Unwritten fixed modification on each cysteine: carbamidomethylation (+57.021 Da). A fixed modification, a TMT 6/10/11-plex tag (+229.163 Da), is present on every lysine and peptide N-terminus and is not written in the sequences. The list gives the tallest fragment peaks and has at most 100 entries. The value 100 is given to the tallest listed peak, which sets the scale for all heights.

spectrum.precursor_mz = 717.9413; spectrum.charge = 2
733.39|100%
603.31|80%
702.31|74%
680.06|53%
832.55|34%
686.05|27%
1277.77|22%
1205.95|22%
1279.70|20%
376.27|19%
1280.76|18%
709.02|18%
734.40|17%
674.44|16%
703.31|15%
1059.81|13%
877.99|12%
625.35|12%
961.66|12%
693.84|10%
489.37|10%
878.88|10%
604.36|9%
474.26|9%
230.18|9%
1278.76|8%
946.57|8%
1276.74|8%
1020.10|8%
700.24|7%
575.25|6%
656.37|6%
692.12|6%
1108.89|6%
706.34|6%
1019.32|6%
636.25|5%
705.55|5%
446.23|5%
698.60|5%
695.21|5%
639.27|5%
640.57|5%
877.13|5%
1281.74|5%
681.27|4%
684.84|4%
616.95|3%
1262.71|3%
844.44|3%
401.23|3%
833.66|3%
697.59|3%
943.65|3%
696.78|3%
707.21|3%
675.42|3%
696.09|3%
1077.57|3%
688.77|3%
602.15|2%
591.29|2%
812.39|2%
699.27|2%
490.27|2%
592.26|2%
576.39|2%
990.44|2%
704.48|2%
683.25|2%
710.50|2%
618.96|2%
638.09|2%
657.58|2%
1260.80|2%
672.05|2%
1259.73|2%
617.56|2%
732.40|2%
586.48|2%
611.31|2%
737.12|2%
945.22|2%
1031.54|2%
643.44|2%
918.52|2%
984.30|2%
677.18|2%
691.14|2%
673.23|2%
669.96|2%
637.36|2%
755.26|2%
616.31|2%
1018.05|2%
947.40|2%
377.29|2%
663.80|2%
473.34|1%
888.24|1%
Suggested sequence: PFEVPFLK
ID confidence: 0.99
Precursor mass error: -0.5 ppm
Explained intensity: 50%
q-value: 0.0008
Species: Homo sapiens
Order not fixed by the main ion series: P1-F2, P5-F6
Peak identities: 376.27 y1 | 377.29 y1 isotope | 446.23 a2 | 474.26 b2 | 489.37 y2 | 490.27 y2 isotope | 575.25 a3 | 603.31 b3 | 604.36 b3 isotope | 674.44 a4 | 702.31 b4 | 703.31 b4 isotope | 709.02 precursor-H2O 2+ | 733.39 y4 | 734.40 y4 isotope | 832.55 y5 | 833.66 y5 isotope | 943.65 y6-H2O | 946.57 b6 | 947.40 b6 isotope | 961.66 y6

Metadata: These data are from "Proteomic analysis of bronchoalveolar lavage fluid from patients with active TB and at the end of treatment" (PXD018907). This sample is of Homo sapiens origin. Exploratory study of the host proteome in bronchoalveolar lavage fluid supernatant from tuberculosis patients, comparing active pretreatment TB cases with clinically cured patients at the end of standard 6-month therapy (one of whom later relapsed). All ten patient samples were multiplexed in a single TMT 10-plex set and fractionated into 10 fractions before LC-MS. BALF supernatant filtered, concentrated, albumin/IgG depleted, acetone precipitated, FASP trypsin digestion, TMT 10-plex labelling, pooled, C18 StageTip high-pH fractionation (10 fractions); nanoLC C18, Orbitrap Fusion Lumos, positive DDA SPS-MS3. Experimental condition: material: bronchoalveolar lavage fluid supernatant; mixed groups: active TB pretreatment and end of treatment in one TMT set; extract: albumin and IgG depleted, C18 StageTip fractionated peptides; fraction: fraction 8. Cleaved with trypsin. Run on Orbitrap Fusion Lumos, fragmented with CID. Expect fragment mass errors of up to 0.5 m/z.